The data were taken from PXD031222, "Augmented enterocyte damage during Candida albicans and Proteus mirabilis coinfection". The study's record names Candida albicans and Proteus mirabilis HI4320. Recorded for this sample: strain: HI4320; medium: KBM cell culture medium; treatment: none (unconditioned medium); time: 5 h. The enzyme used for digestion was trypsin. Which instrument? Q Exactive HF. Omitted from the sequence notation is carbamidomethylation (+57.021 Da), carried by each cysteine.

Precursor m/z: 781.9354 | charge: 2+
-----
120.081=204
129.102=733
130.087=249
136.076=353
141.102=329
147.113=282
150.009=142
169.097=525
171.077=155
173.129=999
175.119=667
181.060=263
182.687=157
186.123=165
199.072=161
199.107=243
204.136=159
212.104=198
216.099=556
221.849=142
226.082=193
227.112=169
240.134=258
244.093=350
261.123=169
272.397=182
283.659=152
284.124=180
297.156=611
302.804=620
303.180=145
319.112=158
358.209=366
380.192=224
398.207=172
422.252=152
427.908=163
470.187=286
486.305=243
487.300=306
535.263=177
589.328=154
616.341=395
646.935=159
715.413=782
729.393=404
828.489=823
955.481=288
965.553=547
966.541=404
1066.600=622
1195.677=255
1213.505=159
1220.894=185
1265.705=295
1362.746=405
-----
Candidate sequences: {"TVPAQTHLVEALQR": "99%"}
Mass error: -0.9 ppm
Intensity explained: 39%
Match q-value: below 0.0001
From protein: Pseudouridine synthase (rluD, B4EUX4)
Taxon: Proteus mirabilis
Residues whose order the peaks leave open: T1-V2, A4-Q5, A11-L12
Peak labels: 173.129 -> a2, 175.119 -> y1, 297.156 -> int PAQ, 303.180 -> y2, 487.300 -> y4, 535.263 -> int PAQTH, 589.328 -> y10-NH3 2+, 616.341 -> y5, 715.413 -> y6, 828.489 -> y7, 965.553 -> y8, 1066.600 -> y9, 1265.705 -> y11, 1362.746 -> y12